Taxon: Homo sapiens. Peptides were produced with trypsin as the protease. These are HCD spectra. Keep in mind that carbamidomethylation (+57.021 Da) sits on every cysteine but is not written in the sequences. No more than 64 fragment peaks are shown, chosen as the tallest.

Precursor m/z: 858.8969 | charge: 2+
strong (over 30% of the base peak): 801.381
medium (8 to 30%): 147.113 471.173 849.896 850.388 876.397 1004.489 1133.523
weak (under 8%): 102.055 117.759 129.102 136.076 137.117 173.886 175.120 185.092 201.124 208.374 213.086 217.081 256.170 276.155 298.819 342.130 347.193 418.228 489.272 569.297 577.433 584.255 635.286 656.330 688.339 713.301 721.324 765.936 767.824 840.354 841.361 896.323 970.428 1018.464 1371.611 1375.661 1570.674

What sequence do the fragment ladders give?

The neutral mass calculated from the precursor m/z 858.8969 and charge 2+ is 1715.779 Da.

For the y series, read from the C-terminus and start from water plus a proton (19.018):
y1 147.113: +128.095 = K
y2 276.155: +129.042 = E
y3 347.193: +71.038 = A
y4 418.228: +71.035 = A
y5 489.272: +71.044 = A
y? 876.397: +387.125 = a gap of unknown composition
y? 1004.489: +128.092 = K
y? 1133.523: +129.034 = E
y? 1375.661: +242.138 = a mass that would fit E + L/I, or K + N
Last y ion to MH+: 341.13 = a gap of unknown composition

From a start of one proton (1.007), the b ions read from the N-terminal end:
b2 213.086: +212.079 = a mass that would fit D + P
b3 342.130: +129.044 = E
b4 471.173: +129.043 = E
b5 584.255: +113.082 = L/I
b6 713.301: +129.046 = E
b8 970.428: +257.127 = a mass that would fit A + W, or E + K
b? 1570.674: +600.246 = a gap of unknown composition
The gap from the last b ion to the whole peptide (MH+, less water) is 128.10, which corresponds to K

Between the cleavages of b 970.428 and y 876.397, by the precursor mass: 129.03 = E
Between the cleavages of b 970.428 and y 489.272, by the precursor mass: 258.09 = possibly E + E

From these steps alone: (212.079 Da)EELEKE(258.09 Da)AAAEK. Any L could be I.

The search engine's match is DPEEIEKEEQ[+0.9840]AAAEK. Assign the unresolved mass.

- DP: calculated 212.080, observed 212.079
- EQ[+0.9840]: calculated 258.085, observed 258.09
Its calculated mass is 1715.774 Da, and the precursor gives 1715.779.

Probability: 0.99
Matched peaks: 102.055 = imm(E); 129.102 = y1-H2O; 147.113 = y1; 185.092 = a2; 213.086 = b2; 276.155 = y2; 342.130 = b3; 347.193 = y3; 418.228 = y4; 471.173 = b4; 489.272 = y5; 584.255 = b5; 688.339 = y12^2; 713.301 = b6; 721.324 = b13^2; 801.381 = y14^2; 849.896 = precursor-H2O^2; 850.388 = precursor-NH3^2; 876.397 = y8; 970.428 = b8; 1004.489 = y9; 1133.523 = y10; 1375.661 = y12; 1570.674 = b14